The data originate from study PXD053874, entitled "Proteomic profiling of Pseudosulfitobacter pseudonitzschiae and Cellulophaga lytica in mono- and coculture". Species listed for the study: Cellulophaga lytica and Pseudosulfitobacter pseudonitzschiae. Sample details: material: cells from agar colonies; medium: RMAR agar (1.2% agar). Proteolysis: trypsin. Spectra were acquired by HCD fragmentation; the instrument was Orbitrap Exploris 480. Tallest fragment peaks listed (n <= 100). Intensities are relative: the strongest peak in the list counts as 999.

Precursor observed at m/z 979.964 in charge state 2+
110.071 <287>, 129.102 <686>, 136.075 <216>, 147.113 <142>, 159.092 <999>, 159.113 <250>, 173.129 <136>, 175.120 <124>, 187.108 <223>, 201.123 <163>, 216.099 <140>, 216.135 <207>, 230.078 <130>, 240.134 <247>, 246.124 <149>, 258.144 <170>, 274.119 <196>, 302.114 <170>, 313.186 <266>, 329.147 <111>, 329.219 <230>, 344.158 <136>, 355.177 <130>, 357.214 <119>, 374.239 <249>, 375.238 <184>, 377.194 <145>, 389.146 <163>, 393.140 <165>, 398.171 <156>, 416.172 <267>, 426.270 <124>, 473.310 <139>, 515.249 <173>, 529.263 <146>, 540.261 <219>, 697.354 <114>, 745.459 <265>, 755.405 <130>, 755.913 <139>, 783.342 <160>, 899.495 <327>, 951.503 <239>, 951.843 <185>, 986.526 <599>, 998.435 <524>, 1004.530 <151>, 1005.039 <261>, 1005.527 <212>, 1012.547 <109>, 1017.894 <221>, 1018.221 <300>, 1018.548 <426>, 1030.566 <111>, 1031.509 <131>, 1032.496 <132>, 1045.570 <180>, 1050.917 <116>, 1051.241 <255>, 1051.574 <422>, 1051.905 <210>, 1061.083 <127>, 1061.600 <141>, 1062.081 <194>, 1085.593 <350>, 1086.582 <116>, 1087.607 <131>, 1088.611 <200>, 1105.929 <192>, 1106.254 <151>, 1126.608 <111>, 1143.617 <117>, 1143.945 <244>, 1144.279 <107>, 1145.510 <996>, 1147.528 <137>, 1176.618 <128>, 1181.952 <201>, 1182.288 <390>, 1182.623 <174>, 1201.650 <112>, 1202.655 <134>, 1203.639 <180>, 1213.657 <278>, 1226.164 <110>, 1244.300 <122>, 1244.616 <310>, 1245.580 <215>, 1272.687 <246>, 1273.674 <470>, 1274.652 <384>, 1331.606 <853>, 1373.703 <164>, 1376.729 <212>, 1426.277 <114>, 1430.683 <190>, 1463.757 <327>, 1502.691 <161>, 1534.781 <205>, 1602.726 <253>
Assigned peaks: y1 = 175.120, y3 = 377.194, y4 = 540.261, y6 = 783.342, y8 = 998.435, y9 = 1145.510, y11 = 1331.606, y12 = 1430.683, y14 = 1602.726, b2 = 201.123, b3 = 258.144, b4 = 357.214, b6 = 529.263, b3-H2O = 240.134, b8-H2O = 697.354, a2 = 173.129, a4 = 329.219, int GVGD = 329.147, int SQQ = 344.158, Imm-Y = 136.075
Suggested sequence: ISGVGDVSVFSQQDYAMR
Probability: 90%
Mods: none
Formula: C84H131N23O29S
Calculated mass: 1957.9204 Da
Explained intensity: 23%
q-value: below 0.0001
Protein's organism: Cellulophaga lytica
Precursor neutral mass: 1957.913 Da
Order not fixed by the main ion series: I1-S2, G5-D6, S8-V9, S11-Q12, Q13-D14, A16-M17